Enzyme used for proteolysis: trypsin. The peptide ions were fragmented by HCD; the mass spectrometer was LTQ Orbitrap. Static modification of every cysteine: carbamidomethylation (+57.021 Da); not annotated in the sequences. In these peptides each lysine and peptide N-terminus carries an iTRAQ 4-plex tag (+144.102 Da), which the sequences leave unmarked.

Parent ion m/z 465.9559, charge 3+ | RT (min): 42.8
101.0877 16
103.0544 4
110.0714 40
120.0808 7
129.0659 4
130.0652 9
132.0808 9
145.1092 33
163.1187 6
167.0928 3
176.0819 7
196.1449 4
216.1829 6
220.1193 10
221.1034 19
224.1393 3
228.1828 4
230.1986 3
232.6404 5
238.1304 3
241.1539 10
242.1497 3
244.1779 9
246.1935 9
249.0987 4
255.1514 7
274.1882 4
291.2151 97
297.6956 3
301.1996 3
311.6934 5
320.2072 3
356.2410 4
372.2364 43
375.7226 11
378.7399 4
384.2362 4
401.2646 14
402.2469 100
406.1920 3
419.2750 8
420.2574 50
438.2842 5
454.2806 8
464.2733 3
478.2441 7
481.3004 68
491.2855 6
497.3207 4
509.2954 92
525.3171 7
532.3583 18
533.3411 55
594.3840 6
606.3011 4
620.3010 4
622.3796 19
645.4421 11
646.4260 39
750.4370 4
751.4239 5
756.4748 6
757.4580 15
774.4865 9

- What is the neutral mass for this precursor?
  Neutral mass: 1394.846 Da; formula: (m/z − 1.00728) × 3.

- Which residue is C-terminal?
  Lysine, written K.

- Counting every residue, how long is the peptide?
  It has 9 residues.

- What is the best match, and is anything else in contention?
  VQHIQLLQ(+0.98)K
ID confidence: strong, 90%
Other possibilities: none found

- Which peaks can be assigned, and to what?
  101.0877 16 ?
103.0544 4 ?
110.0714 40 Imm-H
120.0808 7 ?
129.0659 4 ?
130.0652 9 ?
132.0808 9 ?
145.1092 33 intact tag
163.1187 6 ?
167.0928 3 ?
176.0819 7 ?
196.1449 4 ?
216.1829 6 a1
220.1193 10 ?
221.1034 19 ?
224.1393 3 ?
228.1828 4 ?
230.1986 3 ?
232.6404 5 ?
238.1304 3 ?
241.1539 10 ?
242.1497 3 int IQ
244.1779 9 b1
246.1935 9 ?
249.0987 4 ?
255.1514 7 b3^2
274.1882 4 y1-17
291.2151 97 y1
297.6956 3 ?
301.1996 3 ?
311.6934 5 b4^2
320.2072 3 ?
356.2410 4 ?
372.2364 43 b2
375.7226 11 b5^2
378.7399 4 ?
384.2362 4 ?
401.2646 14 ?
402.2469 100 y2-18
406.1920 3 ?
419.2750 8 ?
420.2574 50 y2
438.2842 5 ?
454.2806 8 ?
464.2733 3 ?
478.2441 7 ?
481.3004 68 a3
491.2855 6 b3-18
497.3207 4 ?
509.2954 92 b3
525.3171 7 ?
532.3583 18 ?
533.3411 55 y3
594.3840 6 a4
606.3011 4 ?
620.3010 4 ?
622.3796 19 b4
645.4421 11 ?
646.4260 39 y4
750.4370 4 b5
751.4239 5 ?
756.4748 6 ?
757.4580 15 y5-17
774.4865 9 y5

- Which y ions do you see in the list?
  y1, y2, y3, y4 and y5.

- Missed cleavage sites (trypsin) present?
  None were missed.

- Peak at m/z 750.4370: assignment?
  m/z 750.4370 = b5; the first 5 residues (VQHIQ), charge 1+.

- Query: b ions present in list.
  b1, b2, b3, b4 and b5.